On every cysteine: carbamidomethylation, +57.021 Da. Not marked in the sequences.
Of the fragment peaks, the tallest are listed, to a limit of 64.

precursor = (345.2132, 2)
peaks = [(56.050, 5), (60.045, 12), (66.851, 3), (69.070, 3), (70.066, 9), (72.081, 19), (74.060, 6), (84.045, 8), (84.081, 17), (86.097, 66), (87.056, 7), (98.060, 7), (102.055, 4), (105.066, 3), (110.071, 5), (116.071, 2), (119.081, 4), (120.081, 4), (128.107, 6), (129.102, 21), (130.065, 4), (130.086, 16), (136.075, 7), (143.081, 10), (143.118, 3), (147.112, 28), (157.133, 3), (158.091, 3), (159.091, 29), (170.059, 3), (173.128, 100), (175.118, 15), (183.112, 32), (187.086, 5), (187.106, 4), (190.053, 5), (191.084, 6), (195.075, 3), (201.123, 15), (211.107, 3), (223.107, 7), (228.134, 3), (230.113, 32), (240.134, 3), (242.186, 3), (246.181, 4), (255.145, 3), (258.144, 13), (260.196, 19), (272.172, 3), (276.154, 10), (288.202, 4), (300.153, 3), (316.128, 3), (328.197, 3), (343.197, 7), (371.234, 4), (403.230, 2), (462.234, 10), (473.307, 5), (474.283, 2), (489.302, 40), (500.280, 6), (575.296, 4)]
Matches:
#1 SLGATLK - 80%
#2 SLGATIK - 10%
Leucine and isoleucine cannot be told apart here.
Explained peaks for the leading candidate:
60.045,a1
74.060,imm T
84.081,imm K-17
86.097,imm L/I
129.102,y1-18
130.086,y1-17
147.112,y1
173.128,a2
183.112,b2-18
201.123,b2
230.113,internal GAT
240.134,b3-18
242.186,y2-18
258.144,b3
260.196,y2
343.197,internal LGAT
489.302,y5

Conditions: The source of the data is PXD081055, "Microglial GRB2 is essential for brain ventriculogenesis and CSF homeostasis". The sample material stems from Mus musculus. Experimental condition: material: whole brain; genotype: wild type (Grb2 fl/fl control). Proteins were proteolysed with trypsin. The instrument in this experiment was Q Exactive Plus; ions were fragmented by HCD.